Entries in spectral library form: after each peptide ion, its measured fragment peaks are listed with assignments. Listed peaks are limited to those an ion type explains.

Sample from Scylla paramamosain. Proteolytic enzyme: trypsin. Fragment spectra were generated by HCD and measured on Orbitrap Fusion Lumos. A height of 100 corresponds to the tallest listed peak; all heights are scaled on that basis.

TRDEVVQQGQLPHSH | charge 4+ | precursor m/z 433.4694
101.071	12	imm Q
110.071	22	imm H
156.077	21	y1
186.087	18	QG internal
207.124	8	PH-28 internal
225.098	25	y2-18
228.134	3	VQ internal
235.119	34	PH internal
239.114	8	y4^2
241.129	8	b2-17
243.108	38	y2
258.156	4	b2
314.146	11	QQG internal
322.150	9	PHS internal
356.156	4	b3-17
362.157	7	y3-18
373.182	19	b3
380.168	12	y3
459.209	12	y4-18
474.230	35	a4
477.219	32	y4
485.197	3	b4-17
502.224	100	b4
572.293	3	y5-18
573.298	22	a5
590.303	6	y5
601.292	64	b5
672.366	15	a6
700.360	10	b6
775.381	3	y7
Probability: 0.99